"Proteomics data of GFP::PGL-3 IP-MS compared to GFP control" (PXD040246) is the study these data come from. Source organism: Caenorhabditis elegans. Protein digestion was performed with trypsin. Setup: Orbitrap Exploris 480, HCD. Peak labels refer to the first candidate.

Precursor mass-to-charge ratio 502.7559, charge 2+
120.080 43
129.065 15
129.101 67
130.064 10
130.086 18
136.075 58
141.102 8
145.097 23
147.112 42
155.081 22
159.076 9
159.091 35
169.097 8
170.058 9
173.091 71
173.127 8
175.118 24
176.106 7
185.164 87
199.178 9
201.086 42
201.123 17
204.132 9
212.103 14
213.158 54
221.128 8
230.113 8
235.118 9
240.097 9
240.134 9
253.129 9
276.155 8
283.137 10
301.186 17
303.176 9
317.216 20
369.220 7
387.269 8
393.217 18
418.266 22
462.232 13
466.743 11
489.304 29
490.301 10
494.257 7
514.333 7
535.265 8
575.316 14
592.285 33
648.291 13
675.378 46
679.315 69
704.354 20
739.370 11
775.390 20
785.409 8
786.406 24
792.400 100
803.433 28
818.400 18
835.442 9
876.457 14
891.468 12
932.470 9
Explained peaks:
129.065,b(2)
129.101,y(1)-H2O
130.086,y(1)-NH3
147.112,y(1)
159.091,W immonium
212.103,b(3)-H2O
230.113,b(3)
276.155,y(2)
283.137,b(4)-H2O
462.232,y(3)
575.316,y(4)
704.354,y(5)
775.390,y(6)
Likeliest peptide: GATAEIWEK (almost certain)
PTMs: none | Elemental formula: C45H69N11O15 | Calculated monoisotopic mass: 1003.4975 Da | Precursor mass error: -0.2 ppm | Bonds covered: 7 of 8 | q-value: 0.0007 | Protein match: Esterase cest-33 (cest-33, Q07085) | Residues: 492-500 | Order not shown by the fragments: G1-A2